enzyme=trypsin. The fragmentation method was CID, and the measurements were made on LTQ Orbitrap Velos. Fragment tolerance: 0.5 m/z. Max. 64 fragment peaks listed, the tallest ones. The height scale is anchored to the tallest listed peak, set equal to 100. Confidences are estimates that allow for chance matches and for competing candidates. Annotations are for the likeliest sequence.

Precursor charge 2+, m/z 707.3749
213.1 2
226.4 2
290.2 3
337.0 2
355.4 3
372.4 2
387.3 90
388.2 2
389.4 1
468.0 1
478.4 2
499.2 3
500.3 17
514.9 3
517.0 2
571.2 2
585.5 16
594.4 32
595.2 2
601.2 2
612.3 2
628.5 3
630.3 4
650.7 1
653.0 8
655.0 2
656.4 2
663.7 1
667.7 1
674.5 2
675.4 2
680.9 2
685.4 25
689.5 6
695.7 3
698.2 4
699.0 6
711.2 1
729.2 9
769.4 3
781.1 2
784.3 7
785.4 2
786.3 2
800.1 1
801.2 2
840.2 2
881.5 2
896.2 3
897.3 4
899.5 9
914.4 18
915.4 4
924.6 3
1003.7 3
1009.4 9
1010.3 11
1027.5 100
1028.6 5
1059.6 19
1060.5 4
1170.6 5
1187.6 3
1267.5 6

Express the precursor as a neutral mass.
It is 1412.735 Da, since (m/z − 1.00728) × 2 gives that value.

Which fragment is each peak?
290.2 -> y2 | 387.3 -> y3 | 500.3 -> y4 | 628.5 -> y5 | 685.4 -> y6 | 784.3 -> y7 | 899.5 -> y8 | 1059.6 -> y9 | 1187.6 -> y10 | 594.4 -> y10²⁺ | 355.4 -> b3 | 630.3 -> b5 | 729.2 -> b6 | 914.4 -> b8 | 1027.5 -> b9 | 1267.5 -> b11 | 1170.6 -> y10-NH3 | 585.5 -> y10-H2O²⁺ | 769.4 -> b7-NH3 | 1009.4 -> b9-H2O | 388.2 -> y3+i | 785.4 -> y7+i | 915.4 -> b8+i | 1028.6 -> b9+i | 1060.5 -> y9+i

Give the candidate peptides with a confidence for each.
LLQC[Carbamidomethyl]DVGQIPE[Methyl]K - 90%

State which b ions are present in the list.
b3, b5, b6, b8, b9 and b11.

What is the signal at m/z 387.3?
That peak, m/z 387.3, is y3: the last 3 residues (PEK), charge 1+.